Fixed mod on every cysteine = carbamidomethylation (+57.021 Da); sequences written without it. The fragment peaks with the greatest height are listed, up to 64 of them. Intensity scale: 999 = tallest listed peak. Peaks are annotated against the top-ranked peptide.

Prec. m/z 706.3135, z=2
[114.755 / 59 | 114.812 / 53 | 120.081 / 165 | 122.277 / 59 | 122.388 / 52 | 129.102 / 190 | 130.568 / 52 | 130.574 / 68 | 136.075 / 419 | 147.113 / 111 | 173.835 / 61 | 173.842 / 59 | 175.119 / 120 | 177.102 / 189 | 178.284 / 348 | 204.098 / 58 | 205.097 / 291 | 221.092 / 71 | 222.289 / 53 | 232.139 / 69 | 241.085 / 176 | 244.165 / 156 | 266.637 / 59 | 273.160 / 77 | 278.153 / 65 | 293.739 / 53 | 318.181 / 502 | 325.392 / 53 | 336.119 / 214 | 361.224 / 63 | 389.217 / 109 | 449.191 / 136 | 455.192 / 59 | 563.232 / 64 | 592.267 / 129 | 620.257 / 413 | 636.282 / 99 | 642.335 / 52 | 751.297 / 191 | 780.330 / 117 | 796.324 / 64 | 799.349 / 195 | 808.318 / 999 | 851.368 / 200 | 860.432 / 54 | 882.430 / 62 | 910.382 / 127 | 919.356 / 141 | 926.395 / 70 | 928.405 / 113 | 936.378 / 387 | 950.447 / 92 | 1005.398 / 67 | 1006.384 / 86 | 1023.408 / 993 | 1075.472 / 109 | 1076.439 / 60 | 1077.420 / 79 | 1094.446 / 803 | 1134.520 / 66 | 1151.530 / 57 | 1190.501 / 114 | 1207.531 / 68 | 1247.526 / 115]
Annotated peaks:
y1 +R: 175.119
y2 +G: 232.139
y4 +GC: 449.191
y5 +N: 563.232
y6 +G: 620.257
y7 +M: 751.297
y8 +G: 808.318
y9 +Q: 936.378
y10 +S: 1023.408
y11 +A: 1094.446
y12 +I: 1207.531
b2 +GF: 205.097
b3 +I: 318.181
b4 +A: 389.217
y9-17: 919.356
y10-18: 1005.398
y10-17: 1006.384
y11-18: 1076.439
y11-17: 1077.420
y12-17: 1190.501
a2: 177.102
a4: 361.224
Imm-F: 120.081
Top candidate: GFIASQGMGNGCGR
Est. probability: 0.99
Formula: C56H90N20O19S2
Explained intensity: 58%
Backbone bonds with an ion: 11 of 13
From protein: TRIO and F-actin-binding protein (TRIOBP, Q9H2D6)
Residues: 2260-2273
Organism: Homo sapiens
Neutral mass: 1410.612 Da
Order taken from the database: G1-F2, G11-C12

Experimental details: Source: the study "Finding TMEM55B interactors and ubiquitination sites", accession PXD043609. Species: Homo sapiens. Experimental condition: strain: U2OS; material: cells; genotype: overexpression of TMEM55B-GFP; extract: GFP immunoprecipitation, gel bands. Digestion was done with trypsin. Fragmentation by HCD; spectra measured on Orbitrap Fusion Lumos.